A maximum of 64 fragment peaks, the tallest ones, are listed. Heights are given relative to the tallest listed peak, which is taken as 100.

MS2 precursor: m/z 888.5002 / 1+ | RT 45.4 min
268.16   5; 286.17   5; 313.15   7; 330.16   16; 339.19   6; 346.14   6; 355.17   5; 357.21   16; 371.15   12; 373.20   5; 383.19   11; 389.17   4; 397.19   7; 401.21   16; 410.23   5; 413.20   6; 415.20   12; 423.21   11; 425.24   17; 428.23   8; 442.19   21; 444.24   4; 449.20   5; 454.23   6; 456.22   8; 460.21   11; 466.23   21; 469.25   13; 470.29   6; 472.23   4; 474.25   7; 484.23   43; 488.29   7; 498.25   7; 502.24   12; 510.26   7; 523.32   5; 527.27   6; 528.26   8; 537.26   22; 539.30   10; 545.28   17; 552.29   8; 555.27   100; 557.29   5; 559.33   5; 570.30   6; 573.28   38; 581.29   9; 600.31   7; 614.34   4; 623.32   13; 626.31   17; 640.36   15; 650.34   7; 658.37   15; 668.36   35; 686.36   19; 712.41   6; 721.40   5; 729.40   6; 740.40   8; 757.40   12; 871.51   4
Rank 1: SELATALAL (secure)
Modifications: none
Calculated mass: 887.4964 Da
Share of listed intensity explained: 47%
Taxon: Homo sapiens
Neutral mass: 887.493 Da
Assigned peaks: int(LAT-H2O) 268.16, int(LAT) 286.17, b3 330.16, int(LATA) 357.21, b4-H2O 383.19, y5-H2O 470.29, a5 474.25, b5-H2O 484.23, b5 502.24, a6 545.28, b6-H2O 555.27, y6 559.33, b6 573.28, a7 658.37, b7-H2O 668.36, b7 686.36, a8 729.40, b8 757.40

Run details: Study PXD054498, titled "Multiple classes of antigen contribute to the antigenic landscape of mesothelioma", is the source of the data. The specimen is from Homo sapiens. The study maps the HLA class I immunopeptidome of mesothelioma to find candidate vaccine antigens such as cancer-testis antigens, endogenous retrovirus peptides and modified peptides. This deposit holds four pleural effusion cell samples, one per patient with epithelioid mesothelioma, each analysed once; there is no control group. Sample details: material: pleural effusion cells; clinical group: epithelioid malignant pleural mesothelioma; extract: HLA class I peptides (W6/32 immunoprecipitation). The peptides under study were measured in the absence of a protease digestion step. Spectra were acquired on Bruker Daltonics timsTOF series.